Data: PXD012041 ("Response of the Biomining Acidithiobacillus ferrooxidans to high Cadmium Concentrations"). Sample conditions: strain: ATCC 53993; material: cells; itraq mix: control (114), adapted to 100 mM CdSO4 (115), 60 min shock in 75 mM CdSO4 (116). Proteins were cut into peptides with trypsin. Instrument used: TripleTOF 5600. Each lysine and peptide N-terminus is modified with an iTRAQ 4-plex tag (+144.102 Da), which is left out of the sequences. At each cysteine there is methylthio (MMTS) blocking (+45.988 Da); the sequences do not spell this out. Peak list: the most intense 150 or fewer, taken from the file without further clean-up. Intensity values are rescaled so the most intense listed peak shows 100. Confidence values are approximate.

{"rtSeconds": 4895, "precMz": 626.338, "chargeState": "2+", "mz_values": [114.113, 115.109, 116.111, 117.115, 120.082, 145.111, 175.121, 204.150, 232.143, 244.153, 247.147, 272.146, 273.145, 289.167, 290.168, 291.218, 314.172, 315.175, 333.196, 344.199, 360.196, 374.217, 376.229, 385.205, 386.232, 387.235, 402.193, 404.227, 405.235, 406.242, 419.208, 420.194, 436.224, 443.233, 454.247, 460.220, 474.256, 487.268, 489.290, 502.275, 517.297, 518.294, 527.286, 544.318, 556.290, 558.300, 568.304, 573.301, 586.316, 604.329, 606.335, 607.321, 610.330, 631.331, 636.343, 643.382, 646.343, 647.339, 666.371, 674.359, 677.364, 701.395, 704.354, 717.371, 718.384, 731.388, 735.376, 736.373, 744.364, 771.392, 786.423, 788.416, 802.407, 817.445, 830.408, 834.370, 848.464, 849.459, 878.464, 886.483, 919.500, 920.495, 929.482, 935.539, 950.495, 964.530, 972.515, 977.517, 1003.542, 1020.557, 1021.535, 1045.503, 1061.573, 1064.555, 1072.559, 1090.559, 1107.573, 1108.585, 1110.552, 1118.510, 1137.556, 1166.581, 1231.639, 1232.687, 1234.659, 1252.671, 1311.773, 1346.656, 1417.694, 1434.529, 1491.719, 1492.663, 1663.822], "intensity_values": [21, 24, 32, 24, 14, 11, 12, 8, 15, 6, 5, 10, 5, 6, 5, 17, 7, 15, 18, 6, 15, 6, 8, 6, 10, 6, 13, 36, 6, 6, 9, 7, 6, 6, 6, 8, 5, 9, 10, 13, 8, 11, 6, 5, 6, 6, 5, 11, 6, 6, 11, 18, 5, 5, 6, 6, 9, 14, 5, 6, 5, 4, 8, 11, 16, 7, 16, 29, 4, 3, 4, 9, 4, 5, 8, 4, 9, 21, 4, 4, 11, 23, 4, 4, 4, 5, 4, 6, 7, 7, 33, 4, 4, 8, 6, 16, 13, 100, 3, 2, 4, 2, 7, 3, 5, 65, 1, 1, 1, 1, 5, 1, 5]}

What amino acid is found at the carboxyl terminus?
Arginine (R).

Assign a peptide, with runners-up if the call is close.
STAIEAVFNR
Chance of being right: 99%

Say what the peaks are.
404.227 b(3), 116.111 reporter, 117.115 reporter, 115.109 reporter, 114.113 reporter, 333.196 b(2), 735.376 y(6), 232.143 b(1), 315.175 b(2)-H2O, 120.082 Imm-F, 175.121 y(1), 606.335 y(5), 919.500 y(8), 145.111 cleaved tag, 717.371 y(6)-H2O, 646.343 b(5), 848.464 y(7), 419.208 y(3)-NH3, 376.229 a(3), 204.150 a(1), 314.172 int. AIE, 1003.542 y(9)-NH3, 1020.557 y(9), 289.167 y(2), 436.224 y(3)

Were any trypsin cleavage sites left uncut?
No.

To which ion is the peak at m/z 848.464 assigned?
mz=848.464; ion=y(7); description=the last 7 residues (IEAVFNR), charge 1+